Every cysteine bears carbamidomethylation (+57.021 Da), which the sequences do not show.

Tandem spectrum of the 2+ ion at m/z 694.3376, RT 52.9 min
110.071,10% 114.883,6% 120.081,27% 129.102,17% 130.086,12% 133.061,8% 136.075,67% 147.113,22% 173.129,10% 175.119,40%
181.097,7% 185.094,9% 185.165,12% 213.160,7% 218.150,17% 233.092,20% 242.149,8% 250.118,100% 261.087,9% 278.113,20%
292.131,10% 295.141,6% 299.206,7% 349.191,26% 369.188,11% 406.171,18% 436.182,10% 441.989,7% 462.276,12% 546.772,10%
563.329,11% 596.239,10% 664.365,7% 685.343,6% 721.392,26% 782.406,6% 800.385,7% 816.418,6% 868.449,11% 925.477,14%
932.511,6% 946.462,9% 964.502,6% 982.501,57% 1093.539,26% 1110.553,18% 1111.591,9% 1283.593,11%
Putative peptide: NYQGGFGTTLMAK [99%]
Modified residues: none; Chemical formula: C61H94N16O19S; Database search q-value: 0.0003; Protein's organism: Homo sapiens; Peptide ends: one end was not made by the enzyme; Residues the ladder does not order: N1-Y2
Peak identities: a2 250.118 | Y immonium 136.075 | y10 982.501 | F immonium 120.081 | y7 721.392 | y3 349.191 | y11-17 1093.539 | y1 147.113 | b2 278.113 | b3 406.171 | y11 1110.553 | y2 218.150 | y1-18 129.102 | y9 925.477 | y1-17 130.086 | y4 462.276 | y8 868.449 | y5 563.329 | y11-18^2 546.772 | int YQ 292.131 | b2-17 261.087 | y6 664.365 | y10-18 964.502 | prec-18^2 685.343

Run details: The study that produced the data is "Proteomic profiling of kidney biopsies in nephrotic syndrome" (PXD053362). Biological source: Homo sapiens. Sample conditions: material: laser-microdissected kidney biopsy tissue (FFPE); clinical group: idiopathic nephrotic syndrome. The peptides result from digestion with trypsin. Instrument: Orbitrap Exploris 480; fragmentation: HCD.